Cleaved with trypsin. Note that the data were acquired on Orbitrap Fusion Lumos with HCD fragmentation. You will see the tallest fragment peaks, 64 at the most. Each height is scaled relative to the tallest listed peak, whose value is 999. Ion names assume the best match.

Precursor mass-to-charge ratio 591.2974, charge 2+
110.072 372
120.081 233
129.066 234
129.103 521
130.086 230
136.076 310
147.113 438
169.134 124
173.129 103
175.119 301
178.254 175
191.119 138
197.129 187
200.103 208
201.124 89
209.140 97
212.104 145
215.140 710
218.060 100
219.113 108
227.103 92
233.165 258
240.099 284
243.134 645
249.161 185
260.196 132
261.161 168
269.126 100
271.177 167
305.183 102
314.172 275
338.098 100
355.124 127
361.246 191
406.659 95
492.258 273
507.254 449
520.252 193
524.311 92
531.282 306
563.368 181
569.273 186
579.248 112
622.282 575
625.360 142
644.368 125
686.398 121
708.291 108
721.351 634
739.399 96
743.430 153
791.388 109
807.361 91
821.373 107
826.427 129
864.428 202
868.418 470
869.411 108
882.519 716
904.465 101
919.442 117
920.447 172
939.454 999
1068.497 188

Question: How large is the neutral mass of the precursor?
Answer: Multiplying (m/z − 1.00728) by 2 gives a neutral mass of 1180.580 Da.

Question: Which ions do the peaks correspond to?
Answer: {"120.081": "immonium F", "175.119": "y1", "215.140": "a2", "243.134": "b2", "314.172": "b3", "507.254": "y5", "622.282": "y6", "721.351": "y7", "868.418": "y8", "939.454": "y9", "1068.497": "y10"}

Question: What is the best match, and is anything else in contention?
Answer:
* LEAFVDTSGSR (confident, 99%)

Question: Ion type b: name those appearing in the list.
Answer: b2 and b3.